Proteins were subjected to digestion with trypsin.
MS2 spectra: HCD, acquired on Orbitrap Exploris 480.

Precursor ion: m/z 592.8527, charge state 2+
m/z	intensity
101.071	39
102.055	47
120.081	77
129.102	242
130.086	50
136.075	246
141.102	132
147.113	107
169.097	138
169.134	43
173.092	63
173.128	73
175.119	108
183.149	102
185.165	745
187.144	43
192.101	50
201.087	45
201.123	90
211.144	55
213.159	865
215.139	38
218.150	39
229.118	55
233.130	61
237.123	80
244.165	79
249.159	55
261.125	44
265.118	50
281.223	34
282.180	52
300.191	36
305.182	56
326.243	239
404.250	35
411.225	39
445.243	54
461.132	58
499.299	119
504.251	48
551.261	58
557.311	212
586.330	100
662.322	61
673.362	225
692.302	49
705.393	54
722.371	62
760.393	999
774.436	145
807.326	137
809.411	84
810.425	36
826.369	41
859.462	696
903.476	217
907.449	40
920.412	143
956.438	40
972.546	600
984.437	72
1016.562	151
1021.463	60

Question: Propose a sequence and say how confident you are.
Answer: IVIVSSSPQVR (secure, 99%)

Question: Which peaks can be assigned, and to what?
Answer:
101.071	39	imm. Q
102.055	47	unassigned
120.081	77	unassigned
129.102	242	unassigned
130.086	50	unassigned
136.075	246	unassigned
141.102	132	unassigned
147.113	107	unassigned
169.097	138	unassigned
169.134	43	unassigned
173.092	63	unassigned
173.128	73	unassigned
175.119	108	y1
183.149	102	unassigned
185.165	745	a2
187.144	43	unassigned
192.101	50	unassigned
201.087	45	unassigned
201.123	90	unassigned
211.144	55	unassigned
213.159	865	b2
215.139	38	unassigned
218.150	39	unassigned
229.118	55	unassigned
233.130	61	unassigned
237.123	80	unassigned
244.165	79	unassigned
249.159	55	unassigned
261.125	44	unassigned
265.118	50	unassigned
281.223	34	unassigned
282.180	52	unassigned
300.191	36	int IVS
305.182	56	unassigned
326.243	239	b3
404.250	35	unassigned
411.225	39	unassigned
445.243	54	unassigned
461.132	58	unassigned
499.299	119	y4
504.251	48	unassigned
551.261	58	unassigned
557.311	212	unassigned
586.330	100	y5
662.322	61	unassigned
673.362	225	y6
692.302	49	unassigned
705.393	54	unassigned
722.371	62	unassigned
760.393	999	y7
774.436	145	unassigned
807.326	137	unassigned
809.411	84	unassigned
810.425	36	unassigned
826.369	41	unassigned
859.462	696	y8
903.476	217	unassigned
907.449	40	unassigned
920.412	143	unassigned
956.438	40	unassigned
972.546	600	y9
984.437	72	unassigned
1016.562	151	unassigned
1021.463	60	unassigned
Apparently also in the isolation window: APLEGDVVVSAK (2+, m/z 592.83): y1 = 147.113, b2 = 169.097, y2 = 218.150, b3 = 282.180, y3 = 305.182, y4 = 404.250, b4 = 411.225, y8 = 774.436, y9 = 903.476, y10 = 1016.562